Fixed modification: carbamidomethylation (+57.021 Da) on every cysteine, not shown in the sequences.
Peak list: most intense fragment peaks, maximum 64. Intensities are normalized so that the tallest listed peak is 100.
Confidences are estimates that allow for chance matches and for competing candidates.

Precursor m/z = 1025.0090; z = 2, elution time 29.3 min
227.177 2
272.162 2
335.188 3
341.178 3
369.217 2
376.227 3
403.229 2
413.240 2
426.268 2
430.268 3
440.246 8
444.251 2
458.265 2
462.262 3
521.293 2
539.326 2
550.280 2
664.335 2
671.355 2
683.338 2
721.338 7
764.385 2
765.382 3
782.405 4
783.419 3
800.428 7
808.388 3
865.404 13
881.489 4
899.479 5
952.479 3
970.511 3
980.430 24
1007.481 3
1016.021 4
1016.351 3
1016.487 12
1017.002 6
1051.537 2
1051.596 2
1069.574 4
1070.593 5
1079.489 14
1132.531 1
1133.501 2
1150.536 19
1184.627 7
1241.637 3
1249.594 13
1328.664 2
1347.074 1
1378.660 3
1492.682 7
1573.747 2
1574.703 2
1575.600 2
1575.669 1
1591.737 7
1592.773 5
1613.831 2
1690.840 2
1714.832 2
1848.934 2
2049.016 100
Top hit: TVASVVNEVAVDGSGNNTSTK
Confidence: secure
Other candidates: none
Elemental formula: C83H141N25O35
Theoretical neutral mass: 2048.0022 Da
Error: +0.6 ppm
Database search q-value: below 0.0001
Observed mass: 2048.003 Da
Labelled peaks: {"272.162": "b3", "335.188": "y3", "341.178": "b4-H2O", "430.268": "a5", "440.246": "b5-H2O", "458.265": "b5", "539.326": "b6-H2O", "550.280": "y5", "664.335": "y6", "721.338": "y7", "782.405": "b8-H2O", "800.428": "b8", "808.388": "y8", "865.404": "y9", "881.489": "b9-H2O", "899.479": "b9", "970.511": "b10", "980.430": "y10", "1016.021": "p-H2O^2+", "1016.487": "p-NH3^2+", "1051.596": "b11-H2O", "1069.574": "b11", "1079.489": "y11", "1132.531": "y12-H2O", "1133.501": "y12-NH3", "1150.536": "y12", "1184.627": "b12", "1241.637": "b13", "1249.594": "y13", "1328.664": "b14", "1378.660": "y14", "1492.682": "y15", "1573.747": "y16-H2O", "1574.703": "y16-NH3", "1591.737": "y16", "1690.840": "y17", "1714.832": "b18", "2049.016": "p"}

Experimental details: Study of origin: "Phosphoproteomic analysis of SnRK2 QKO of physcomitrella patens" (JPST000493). Sample details: organism: Physcomitrella patens. Digestion: trypsin. Spectra from TripleTOF 5600.